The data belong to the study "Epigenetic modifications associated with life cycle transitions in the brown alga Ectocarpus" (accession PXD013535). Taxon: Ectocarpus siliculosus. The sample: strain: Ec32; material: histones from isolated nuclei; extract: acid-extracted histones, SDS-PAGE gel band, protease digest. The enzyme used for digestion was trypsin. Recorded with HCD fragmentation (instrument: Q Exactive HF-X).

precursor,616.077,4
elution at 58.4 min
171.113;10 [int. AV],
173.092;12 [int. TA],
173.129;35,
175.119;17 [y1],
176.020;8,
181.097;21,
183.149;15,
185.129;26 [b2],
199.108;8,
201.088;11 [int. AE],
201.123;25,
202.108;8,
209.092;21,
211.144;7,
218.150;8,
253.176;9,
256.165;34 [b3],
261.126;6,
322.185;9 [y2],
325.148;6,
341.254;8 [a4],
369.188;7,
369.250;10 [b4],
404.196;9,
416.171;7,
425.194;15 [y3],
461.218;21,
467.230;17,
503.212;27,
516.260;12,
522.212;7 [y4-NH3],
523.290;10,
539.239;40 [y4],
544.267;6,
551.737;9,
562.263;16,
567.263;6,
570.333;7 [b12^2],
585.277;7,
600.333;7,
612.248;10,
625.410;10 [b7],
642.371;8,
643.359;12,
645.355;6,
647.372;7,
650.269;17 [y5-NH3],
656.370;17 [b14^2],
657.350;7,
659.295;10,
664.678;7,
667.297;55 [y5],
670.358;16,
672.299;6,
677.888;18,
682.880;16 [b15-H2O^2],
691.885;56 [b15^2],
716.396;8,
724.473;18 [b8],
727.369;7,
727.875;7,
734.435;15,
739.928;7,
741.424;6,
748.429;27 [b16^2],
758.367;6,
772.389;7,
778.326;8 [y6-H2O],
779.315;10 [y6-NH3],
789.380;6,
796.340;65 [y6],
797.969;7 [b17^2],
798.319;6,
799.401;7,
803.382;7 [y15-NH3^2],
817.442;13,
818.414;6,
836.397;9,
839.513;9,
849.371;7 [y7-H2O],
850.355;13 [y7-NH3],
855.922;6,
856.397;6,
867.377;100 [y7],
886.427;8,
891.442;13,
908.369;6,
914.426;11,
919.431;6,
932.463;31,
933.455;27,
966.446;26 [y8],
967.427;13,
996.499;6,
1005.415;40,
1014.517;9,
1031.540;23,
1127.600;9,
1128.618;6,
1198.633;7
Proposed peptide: IAALKGAVDKGDTAAIVAEQNCFR (prob. 99%)
Molecular formula: C106H177N31O34S; Share of listed intensity explained: 46%; Bond coverage: 16 of 23; Source protein: Imm downregulated 23 (Esi_0085_0010, D7G7Q2); Taxon: Ectocarpus siliculosus; Neutral mass: 2460.279 Da